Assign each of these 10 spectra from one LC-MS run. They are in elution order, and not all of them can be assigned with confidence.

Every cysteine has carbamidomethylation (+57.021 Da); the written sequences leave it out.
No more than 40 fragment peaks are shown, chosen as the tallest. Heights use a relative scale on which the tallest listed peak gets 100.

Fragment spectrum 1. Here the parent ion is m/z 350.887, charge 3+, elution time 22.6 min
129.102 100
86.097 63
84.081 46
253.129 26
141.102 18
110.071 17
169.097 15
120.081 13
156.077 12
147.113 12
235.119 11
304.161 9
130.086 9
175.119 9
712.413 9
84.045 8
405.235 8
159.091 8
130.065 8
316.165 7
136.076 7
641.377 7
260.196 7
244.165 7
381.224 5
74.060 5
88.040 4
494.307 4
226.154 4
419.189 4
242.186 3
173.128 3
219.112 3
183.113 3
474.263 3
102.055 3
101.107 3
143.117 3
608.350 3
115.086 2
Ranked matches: no peptide assigned

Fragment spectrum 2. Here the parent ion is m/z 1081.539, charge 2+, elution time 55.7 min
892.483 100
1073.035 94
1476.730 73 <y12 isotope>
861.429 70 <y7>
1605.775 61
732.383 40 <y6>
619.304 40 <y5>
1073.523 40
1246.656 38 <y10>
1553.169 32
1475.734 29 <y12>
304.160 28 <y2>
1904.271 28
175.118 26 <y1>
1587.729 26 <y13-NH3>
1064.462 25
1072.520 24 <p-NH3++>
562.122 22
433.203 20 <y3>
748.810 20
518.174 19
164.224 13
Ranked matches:
1. VTENLENDEKKELSVEER via the M+1 peak (90%)
PTMs: none

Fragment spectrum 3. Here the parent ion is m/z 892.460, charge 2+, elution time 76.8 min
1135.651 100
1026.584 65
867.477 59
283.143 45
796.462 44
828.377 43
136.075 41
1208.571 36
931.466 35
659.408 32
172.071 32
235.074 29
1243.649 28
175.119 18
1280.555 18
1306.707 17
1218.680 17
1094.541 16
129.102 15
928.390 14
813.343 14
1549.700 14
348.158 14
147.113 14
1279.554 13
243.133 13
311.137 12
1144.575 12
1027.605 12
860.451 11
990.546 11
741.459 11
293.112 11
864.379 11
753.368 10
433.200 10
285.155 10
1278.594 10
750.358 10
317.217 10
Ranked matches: unassigned

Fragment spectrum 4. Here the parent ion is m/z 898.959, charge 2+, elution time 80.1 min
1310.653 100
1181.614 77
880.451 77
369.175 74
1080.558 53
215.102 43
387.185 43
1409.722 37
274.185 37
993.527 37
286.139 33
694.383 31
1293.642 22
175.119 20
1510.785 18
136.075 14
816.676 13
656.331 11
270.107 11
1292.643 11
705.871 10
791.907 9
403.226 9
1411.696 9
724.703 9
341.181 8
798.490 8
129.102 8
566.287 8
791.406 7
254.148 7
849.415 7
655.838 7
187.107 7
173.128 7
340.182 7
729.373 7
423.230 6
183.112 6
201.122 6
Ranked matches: unassigned

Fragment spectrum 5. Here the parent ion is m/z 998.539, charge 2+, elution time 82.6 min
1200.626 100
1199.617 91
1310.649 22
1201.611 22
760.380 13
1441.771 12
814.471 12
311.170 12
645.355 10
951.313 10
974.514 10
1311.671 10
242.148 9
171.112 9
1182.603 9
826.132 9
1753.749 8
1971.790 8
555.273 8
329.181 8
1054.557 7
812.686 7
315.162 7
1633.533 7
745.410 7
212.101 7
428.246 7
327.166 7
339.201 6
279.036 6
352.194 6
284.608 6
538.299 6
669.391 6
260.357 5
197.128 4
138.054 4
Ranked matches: unknown

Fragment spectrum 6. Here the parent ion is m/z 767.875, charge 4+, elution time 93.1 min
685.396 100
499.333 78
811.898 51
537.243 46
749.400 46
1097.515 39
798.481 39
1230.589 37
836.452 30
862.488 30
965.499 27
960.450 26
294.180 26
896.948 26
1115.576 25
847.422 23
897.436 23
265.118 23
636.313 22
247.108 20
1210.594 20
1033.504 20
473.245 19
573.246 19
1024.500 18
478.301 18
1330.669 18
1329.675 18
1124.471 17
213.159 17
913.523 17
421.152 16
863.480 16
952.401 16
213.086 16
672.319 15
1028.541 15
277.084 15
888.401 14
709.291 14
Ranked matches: no peptide assigned

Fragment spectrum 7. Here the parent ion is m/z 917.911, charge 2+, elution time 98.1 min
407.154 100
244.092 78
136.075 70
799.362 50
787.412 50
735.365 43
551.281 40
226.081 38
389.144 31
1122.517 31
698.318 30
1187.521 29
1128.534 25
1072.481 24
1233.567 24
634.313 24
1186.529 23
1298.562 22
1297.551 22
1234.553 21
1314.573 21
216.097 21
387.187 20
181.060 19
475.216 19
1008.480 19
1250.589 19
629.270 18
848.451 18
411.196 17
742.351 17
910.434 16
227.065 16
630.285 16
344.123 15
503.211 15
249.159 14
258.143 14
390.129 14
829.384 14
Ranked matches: unknown
Seems to contain ions of: AYHEQLSVAEITNACFEPANQMVK/3 at m/z 917.44, with 629.270 is b5, 742.351 is b6, 787.412 is y7, 829.384 is b7, 1128.534 is b10

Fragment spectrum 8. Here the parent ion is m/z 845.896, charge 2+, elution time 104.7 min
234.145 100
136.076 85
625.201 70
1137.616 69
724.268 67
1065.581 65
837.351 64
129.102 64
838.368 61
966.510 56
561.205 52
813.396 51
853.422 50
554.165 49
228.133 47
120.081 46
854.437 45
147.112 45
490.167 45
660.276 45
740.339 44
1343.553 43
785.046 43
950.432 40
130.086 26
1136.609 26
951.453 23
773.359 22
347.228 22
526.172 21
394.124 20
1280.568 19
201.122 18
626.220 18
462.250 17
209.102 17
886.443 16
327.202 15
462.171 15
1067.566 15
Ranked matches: no reliable match

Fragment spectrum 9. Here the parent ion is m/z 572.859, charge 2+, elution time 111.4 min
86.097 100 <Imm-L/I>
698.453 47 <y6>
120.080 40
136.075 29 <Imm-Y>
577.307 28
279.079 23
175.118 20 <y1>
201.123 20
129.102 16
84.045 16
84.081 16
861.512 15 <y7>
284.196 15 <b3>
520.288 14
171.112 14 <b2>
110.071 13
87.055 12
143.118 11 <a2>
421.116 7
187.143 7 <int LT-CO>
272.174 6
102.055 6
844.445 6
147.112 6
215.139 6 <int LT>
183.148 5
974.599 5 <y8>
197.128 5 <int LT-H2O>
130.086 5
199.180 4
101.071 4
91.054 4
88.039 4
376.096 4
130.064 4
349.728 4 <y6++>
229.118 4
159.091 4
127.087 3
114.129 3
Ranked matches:
1. GLLYPLTLVR (65%)
2. something else (35%)

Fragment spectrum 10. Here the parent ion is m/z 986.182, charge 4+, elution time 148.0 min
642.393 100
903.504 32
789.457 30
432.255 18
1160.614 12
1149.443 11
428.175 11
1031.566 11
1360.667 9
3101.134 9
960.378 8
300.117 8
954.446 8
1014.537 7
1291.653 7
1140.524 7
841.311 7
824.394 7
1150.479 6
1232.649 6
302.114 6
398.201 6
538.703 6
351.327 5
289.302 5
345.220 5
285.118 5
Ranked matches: no peptide assigned

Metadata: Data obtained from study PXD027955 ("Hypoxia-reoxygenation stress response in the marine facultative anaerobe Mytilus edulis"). The sample was prepared from Mytilus edulis. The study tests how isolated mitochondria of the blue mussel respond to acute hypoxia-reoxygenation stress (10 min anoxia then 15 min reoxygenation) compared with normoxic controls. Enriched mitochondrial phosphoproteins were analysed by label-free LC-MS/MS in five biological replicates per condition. Conditions of this sample: material: digestive gland mitochondria; extract: phosphoprotein enrichment; treatment: normoxic control. The proteins underwent trypsin digestion. For these measurements the instrument was Q Exactive.